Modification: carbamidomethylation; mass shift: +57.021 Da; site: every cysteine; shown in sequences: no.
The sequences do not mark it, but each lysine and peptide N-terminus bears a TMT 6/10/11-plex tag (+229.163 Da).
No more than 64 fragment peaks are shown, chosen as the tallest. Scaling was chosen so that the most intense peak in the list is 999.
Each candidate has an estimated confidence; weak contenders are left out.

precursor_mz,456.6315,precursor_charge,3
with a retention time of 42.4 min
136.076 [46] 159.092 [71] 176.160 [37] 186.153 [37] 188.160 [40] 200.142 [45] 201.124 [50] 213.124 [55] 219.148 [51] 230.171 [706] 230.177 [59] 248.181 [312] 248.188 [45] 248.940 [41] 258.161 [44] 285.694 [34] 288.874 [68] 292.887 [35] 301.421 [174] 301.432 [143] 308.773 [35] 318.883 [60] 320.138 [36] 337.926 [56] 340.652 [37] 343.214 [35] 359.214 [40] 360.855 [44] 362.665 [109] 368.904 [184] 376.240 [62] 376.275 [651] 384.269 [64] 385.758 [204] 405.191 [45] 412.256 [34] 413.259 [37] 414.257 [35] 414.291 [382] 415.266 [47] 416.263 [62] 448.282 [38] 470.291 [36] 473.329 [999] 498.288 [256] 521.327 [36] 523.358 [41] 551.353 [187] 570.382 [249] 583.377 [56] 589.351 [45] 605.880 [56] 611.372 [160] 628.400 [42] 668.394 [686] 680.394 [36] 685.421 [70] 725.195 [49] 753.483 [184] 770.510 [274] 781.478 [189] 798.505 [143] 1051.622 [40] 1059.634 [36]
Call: ERLGLPPK, 99%
Formula: C57[13C]8H112N14[15N]2O15
Error: +1.8 ppm
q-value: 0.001
Neutral mass: 1366.873 Da
Residues whose order the peaks leave open: none
Annotated peaks: {"tag ion": 230.171, "b2++": 258.161, "y3++": 285.694, "b4++": 343.214, "b1": 359.214, "y1": 376.275, "b6++": 448.282, "y2": 473.329, "b2-NH3": 498.288, "y3": 570.382, "b3-NH3": 611.372, "b3": 628.400, "b4-NH3": 668.394, "b4": 685.421, "a5": 770.510, "b5-NH3": 781.478, "b5": 798.505}

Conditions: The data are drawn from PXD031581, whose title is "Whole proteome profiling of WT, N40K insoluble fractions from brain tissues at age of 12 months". Derived from Mus musculus. The digest was prepared with trypsin. Acquired on Q Exactive HF with HCD.